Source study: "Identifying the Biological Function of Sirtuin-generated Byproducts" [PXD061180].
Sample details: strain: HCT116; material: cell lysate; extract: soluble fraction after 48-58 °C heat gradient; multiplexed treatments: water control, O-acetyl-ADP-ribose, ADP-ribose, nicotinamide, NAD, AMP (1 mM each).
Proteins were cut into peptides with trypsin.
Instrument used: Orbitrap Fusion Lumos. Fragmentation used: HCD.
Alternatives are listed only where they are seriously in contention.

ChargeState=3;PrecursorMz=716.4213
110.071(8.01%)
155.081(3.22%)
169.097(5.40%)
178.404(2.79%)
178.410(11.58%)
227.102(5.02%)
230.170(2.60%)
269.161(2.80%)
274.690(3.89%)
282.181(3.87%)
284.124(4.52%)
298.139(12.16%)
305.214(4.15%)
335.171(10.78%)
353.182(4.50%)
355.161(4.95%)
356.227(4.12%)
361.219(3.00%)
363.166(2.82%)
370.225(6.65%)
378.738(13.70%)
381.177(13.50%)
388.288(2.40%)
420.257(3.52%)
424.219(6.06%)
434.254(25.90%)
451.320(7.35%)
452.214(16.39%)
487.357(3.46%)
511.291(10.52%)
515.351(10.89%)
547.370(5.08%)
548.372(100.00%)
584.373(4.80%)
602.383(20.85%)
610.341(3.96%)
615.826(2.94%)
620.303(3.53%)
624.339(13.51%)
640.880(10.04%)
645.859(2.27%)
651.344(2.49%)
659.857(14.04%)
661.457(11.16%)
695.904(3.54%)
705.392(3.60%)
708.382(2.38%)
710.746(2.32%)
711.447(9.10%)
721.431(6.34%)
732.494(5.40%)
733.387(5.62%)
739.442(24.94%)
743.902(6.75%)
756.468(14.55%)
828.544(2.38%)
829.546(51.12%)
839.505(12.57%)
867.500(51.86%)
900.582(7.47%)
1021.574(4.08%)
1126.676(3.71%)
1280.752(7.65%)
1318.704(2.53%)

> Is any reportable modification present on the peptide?
Yes, list a TMTpro tag on the N-terminus and a TMTpro tag on K15.

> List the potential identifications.
#1 (tmtpro)-PLSHQPGPEAPALPK(tmtpro) (confidence 99%)

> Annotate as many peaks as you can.
y2 = 548.372, b5 = 867.500, y5 = 829.546, b5(2+) = 434.254, b4 = 739.442, b3 = 602.383, internal-PGPEA = 452.214, b10(2+) = 659.857, b9(2+) = 624.339, internal-PGPE = 381.177, a5 = 839.505, internal-PEA = 298.139, y3 = 661.457, b2 = 515.351, b7(2+) = 511.291, y10(2+) = 640.880, a4 = 711.447, H immonium = 110.071, y10 = 1280.752, y6 = 900.582, y1 = 451.320, b12(2+) = 743.902, b4(2+) = 370.225, b4-H2O = 721.431, internal-AP = 169.097, y4 = 732.494, internal-PE = 227.102, internal-GPEA = 355.161, b3-H2O = 584.373, internal-GPE = 284.124, tag ion = 305.214, b7 = 1021.574, y2(2+) = 274.690, internal-PAL = 282.181, y8 = 1126.676, y11-H2O(2+) = 695.904, a2 = 487.357, internal-PG = 155.081, b4-H2O(2+) = 361.219, b9-NH3(2+) = 615.826, b10 = 1318.704, b10-NH3(2+) = 651.344, b11(2+) = 708.382, p-NH3(3+) = 710.746

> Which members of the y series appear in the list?
y1, y2, y3, y4, y5, y6, y8 and y10.